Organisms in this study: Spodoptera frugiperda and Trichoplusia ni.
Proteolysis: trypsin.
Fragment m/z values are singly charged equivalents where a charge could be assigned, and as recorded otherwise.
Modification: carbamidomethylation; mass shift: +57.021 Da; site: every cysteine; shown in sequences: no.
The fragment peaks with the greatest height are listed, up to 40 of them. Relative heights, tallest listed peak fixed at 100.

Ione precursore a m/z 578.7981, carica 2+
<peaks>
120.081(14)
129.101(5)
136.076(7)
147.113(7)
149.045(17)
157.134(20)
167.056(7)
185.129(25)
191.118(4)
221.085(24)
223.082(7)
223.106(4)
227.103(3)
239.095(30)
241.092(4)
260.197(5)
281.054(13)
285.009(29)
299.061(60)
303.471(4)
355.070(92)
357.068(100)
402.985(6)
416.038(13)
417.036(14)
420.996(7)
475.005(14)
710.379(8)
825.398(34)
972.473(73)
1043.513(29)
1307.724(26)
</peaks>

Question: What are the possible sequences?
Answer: IAFDSFTDIK (0.99)

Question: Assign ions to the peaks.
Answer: Imm-F 120.081, y1-H2O 129.101, y1 147.113, a2 157.134, b2 185.129, y2 260.197, y6 710.379, y7 825.398, y8 972.473, y9 1043.513

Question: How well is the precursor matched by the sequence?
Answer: A theoretical m/z of 578.7979 puts the error at +0.4 ppm.